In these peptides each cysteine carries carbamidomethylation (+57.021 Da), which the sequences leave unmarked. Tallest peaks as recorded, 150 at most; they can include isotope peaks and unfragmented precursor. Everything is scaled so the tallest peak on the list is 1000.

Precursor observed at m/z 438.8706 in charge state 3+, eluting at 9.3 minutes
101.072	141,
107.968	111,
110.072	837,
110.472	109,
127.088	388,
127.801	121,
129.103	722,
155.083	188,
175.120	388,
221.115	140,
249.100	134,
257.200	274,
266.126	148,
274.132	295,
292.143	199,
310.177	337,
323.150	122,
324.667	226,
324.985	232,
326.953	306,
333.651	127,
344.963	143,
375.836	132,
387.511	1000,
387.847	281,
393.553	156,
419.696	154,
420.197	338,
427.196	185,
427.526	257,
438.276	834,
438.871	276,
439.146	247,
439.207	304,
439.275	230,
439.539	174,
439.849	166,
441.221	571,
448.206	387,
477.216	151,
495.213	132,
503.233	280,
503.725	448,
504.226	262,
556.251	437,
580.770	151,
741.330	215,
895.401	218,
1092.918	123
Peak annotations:
ion	m/z
y(1)+ +R	175.120
y(3)+ +HE	441.221
y(3)++	221.115
y(4)+ +D	556.251
y(6)+ +GQ	741.330
y(7)++ +P	419.696
y(8)+ +G	895.401
y(8)++	448.206
y(10)++ +HQ	580.770
y(10)+++	387.511
b(2)+ +GP	155.083
b(3)+ +H	292.143
b(4)+ +Q	420.197
b(5)+ +G	477.216
y(5)-H2O++	333.651
y(9)-H2O++	503.233
y(9)-NH3++	503.725
b(3)-H2O+	274.132
a(2)+	127.088
p+++	438.871
int. HQ	266.126
int. HQG	323.150
imm(Q)	101.072
imm(H)	110.072
y(10)+++ 13C	387.847
p+++ 13C	439.207
p+++ 13C2	439.539
y(9)-NH3++ 13C	504.226
Leading candidate: GPHQGPGQDHER
Confidence: 99%
Mods: none
Elemental formula: C53H79N21O19
Calculated monoisotopic mass: 1313.5861 Da
Matched intensity: 62%
Backbone bonds with an ion: 8 of 11
From protein: Protamine-2 (Prm2, P07978)
Position in protein: 12-23
Taxon: Mus musculus
Precursor neutral mass: 1313.590 Da
Cleavage: one end was not made by the enzyme
Residues the ladder does not order: G1-P2, G7-Q8, H10-E11

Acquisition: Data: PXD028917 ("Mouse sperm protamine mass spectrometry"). The sample was sourced from Mus musculus. The study looks for post-translational modifications on mouse protamine 1 to begin to understand the role of conserved non-arginine residues in sperm DNA compaction. Acid-extracted sperm protein was gel-separated, and the protamine band was digested with three different proteases, each analysed separately by LC-MS/MS. Sample conditions: material: sperm; extract: acid-extracted protein, gel band of protamine 1 and 2. Cleaved with trypsin. The instrument used was Q Exactive.